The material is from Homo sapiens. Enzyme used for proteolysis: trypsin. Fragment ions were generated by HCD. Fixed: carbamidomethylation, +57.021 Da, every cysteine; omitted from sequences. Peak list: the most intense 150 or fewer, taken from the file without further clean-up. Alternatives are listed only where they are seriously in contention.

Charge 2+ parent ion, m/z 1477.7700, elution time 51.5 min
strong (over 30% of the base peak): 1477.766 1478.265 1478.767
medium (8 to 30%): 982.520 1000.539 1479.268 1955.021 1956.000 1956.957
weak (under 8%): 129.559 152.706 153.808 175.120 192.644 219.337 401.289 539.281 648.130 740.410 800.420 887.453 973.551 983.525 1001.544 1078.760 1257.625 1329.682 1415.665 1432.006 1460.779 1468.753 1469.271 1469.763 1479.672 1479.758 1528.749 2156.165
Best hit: GLGSELKDSIPVTELSASGPFESHDLLR (0.90)
Chemical formula: C129H208N34O45 | Bonds covered: 7 of 27 | Protein match: Proteasome maturation protein (POMP, Q9Y244) | Residues the ladder does not order: G1-D8, P11-A17, S18-E22, S23-D25
Labelled peaks: 175.120 y1, 401.289 y3, 740.410 y6, 1257.625 y11, 1955.021 y18, 800.420 b8, 887.453 b9, 1000.539 b10, 539.281 b6-H2O, 982.520 b10-H2O, 1468.753 parent-H2O(2+), 1477.766 parent(2+), 983.525 b10-H2O M+1, 1001.544 b10 M+1, 1478.265 parent(2+) M+1, 1478.767 parent(2+) M+2, 1479.268 parent(2+) M+3